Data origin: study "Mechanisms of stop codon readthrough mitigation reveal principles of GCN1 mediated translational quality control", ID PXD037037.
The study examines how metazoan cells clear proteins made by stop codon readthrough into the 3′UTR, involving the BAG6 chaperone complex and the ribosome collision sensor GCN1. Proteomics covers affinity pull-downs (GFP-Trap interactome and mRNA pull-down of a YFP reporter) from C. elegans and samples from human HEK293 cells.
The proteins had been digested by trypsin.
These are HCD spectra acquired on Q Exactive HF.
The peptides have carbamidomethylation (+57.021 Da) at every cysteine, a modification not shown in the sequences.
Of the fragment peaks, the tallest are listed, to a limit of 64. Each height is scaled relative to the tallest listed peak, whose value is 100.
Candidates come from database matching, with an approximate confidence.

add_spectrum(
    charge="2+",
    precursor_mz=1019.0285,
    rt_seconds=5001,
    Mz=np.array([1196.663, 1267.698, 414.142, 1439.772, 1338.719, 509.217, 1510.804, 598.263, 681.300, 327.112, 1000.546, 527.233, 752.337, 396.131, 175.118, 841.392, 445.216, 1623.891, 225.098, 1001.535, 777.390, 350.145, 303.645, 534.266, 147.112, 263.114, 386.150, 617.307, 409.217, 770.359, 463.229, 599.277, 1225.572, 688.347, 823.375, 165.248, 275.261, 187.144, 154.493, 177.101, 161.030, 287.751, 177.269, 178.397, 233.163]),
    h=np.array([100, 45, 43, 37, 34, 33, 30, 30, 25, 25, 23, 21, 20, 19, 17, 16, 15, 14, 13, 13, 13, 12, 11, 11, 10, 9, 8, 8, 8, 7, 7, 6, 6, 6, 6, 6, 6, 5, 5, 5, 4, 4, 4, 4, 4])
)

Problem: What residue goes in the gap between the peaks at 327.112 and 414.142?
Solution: The residue mass of serine (S) is 87.032, which matches the gap of 87.030.

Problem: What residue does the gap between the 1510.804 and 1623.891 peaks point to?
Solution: That is a gap of 113.087, so it matches leucine or isoleucine (L/I) (residue mass 113.084).

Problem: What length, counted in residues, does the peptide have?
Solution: It contains 19 residues.

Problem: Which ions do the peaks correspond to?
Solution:
| m/z | ion |
|---|---|
| 1196.663 | y11 |
| 1267.698 | y12 |
| 414.142 | b3 |
| 1439.772 | y14 |
| 1338.719 | y13 |
| 509.217 | b4-H2O |
| 1510.804 | y15 |
| 598.263 | b5 |
| 681.300 | b6-H2O |
| 327.112 | b2 |
| 1000.546 | y9 |
| 527.233 | b4 |
| 752.337 | b7-H2O |
| 396.131 | b3-H2O |
| 175.118 | y1 |
| 841.392 | b8 |
| 1623.891 | y16 |
| 225.098 | internal HS |
| 777.390 | b8-CH4SO |
| 350.145 | b3-CH4SO |
| 534.266 | b5-CH4SO |
| 263.114 | b2-CH4SO |
| 386.150 | a3 |
| 409.217 | internal HSLA |
| 770.359 | b7 |
| 463.229 | b4-CH4SO |
| 823.375 | b8-H2O |

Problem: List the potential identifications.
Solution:
1. [Acetyl]-M[Oxidation]HSLATAAPVPTTLAQVDR, probability 99%

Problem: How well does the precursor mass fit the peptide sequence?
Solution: Against the calculated m/z of 1019.0253, the error is +3.1 ppm.

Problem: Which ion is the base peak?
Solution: The ion y11 gives the peak at m/z 1196.663; it corresponds to the last 11 residues (PVPTTLAQVDR), charge 1+.

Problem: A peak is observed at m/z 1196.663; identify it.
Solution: Ion: y11. m/z: 1196.663. Corresponds to the last 11 residues (PVPTTLAQVDR), charge 1+.